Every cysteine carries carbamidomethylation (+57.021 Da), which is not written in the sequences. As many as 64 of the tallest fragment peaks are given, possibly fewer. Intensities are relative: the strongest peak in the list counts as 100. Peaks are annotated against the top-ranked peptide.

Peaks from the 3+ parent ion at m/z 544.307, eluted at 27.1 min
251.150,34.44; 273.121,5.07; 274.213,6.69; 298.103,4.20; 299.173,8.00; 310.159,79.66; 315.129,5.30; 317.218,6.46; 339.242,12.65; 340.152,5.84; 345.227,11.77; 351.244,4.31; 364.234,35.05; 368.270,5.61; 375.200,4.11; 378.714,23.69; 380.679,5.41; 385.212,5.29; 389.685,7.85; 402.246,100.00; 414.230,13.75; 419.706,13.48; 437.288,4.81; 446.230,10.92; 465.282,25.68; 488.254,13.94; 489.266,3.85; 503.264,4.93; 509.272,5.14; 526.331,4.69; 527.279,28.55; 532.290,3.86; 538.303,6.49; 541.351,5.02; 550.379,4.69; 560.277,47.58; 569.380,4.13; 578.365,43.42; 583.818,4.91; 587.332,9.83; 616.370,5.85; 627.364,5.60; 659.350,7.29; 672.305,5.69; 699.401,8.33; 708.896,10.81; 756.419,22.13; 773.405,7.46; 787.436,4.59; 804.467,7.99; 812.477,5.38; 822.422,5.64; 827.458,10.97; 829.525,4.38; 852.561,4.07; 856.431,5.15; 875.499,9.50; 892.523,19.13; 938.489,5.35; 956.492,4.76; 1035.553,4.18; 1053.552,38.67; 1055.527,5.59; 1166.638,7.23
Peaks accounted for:
345.227: y3 +LGR
402.246: y4 +G
756.419: y5 +K[+226.0776]
378.714: y5 2+
827.458: y6 +A
414.230: y6 2+
956.492: y7 +E
1053.552: y8 +P
527.279: y8 2+
1166.638: y9 +I
583.818: y9 2+
708.896: y11 2+ +LH
465.282: b4
578.365: b5 +I
804.467: b7 +PE
875.499: b8 +A
938.489: y7-H2O
1035.553: y8-H2O
437.288: a4
538.303: precursor-H2O 3+
251.150: internal LH
364.234: internal ILH
822.422: internal PEAK[+226.0776]GL
Best candidate: TILHIPEAK[+226.0776]GLGR
ID confidence: highly likely
Molecular formula: C73H123N21O19S | Theoretical neutral mass: 1629.9025 Da | Bonds covered: 8 of 12 | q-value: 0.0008 | Protein: non-specific serine/threonine protein kinase (HNV28_07660, A0A7Y4IFP9) | Taxon: Myxococcus xanthus | Observed mass: 1629.899 Da | Residues the ladder does not order: T1-I2, L3-H4, L11-R13

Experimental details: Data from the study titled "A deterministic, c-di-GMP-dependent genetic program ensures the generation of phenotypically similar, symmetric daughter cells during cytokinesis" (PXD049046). The sample derives from Myxococcus xanthus. The protease used was trypsin. Instrument: Orbitrap Exploris 480; fragmentation: HCD.